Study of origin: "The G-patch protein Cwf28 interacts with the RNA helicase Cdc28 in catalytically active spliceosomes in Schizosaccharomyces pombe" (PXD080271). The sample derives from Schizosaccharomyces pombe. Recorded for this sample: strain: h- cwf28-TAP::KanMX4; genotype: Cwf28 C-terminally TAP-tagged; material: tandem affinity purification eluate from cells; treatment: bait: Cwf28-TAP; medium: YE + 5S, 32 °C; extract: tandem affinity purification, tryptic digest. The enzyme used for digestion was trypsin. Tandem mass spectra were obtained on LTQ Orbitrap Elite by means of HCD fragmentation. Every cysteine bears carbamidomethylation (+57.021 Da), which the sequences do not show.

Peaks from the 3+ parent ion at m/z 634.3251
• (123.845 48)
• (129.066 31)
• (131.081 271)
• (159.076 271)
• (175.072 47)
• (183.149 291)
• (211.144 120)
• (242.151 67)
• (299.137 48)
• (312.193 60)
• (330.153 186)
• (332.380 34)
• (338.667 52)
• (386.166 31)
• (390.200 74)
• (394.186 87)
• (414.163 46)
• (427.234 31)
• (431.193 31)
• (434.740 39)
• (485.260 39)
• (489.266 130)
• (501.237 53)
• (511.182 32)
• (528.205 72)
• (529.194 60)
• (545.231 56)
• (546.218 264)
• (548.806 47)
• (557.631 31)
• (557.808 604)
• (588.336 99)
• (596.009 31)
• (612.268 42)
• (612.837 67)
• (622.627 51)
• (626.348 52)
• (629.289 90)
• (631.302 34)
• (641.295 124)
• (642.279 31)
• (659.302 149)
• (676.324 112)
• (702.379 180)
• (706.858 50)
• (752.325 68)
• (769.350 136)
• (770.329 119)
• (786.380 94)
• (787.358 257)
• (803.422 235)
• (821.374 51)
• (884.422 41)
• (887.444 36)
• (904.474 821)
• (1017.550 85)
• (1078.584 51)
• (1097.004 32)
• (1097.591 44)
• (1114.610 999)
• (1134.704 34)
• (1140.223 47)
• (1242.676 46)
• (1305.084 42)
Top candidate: SAN(deam)SANLQPITTNVVNEK (0.90); alternatively SANSAN(deam)LQPITTNVVNEK (0.05)
The peaks do not settle the modification site.
PTMs: deamidation on N3
Molecular formula: C79H133N23O31
Matched intensity: 78%
Source protein: Pre-mRNA-splicing factor cwf28 (cwf28, O43031)
Organism: Schizosaccharomyces pombe
Annotation (first sequence):
  131.081 a2
  159.076 b2
  183.149 PI-CO internal
  211.144 PI internal
  242.151 LQ internal
  312.193 PIT internal
  390.200 y3
  414.163 b5-H2O
  427.234 ANLQ internal
  489.266 y4
  528.205 b6-H2O
  529.194 b6-NH3
  546.218 b6
  548.806 y10-H2O++
  557.808 y10++
  588.336 y5
  612.837 y11-H2O++
  626.348 PITTNV internal
  631.302 a7
  641.295 b7-H2O
  642.279 b7-NH3
  659.302 b7
  702.379 y6
  769.350 b8-H2O
  770.329 b8-NH3
  787.358 b8
  803.422 y7
  887.444 y8-NH3
  904.474 y8
  1017.550 y9
  1097.591 y10-NH3
  1114.610 y10
  1242.676 y11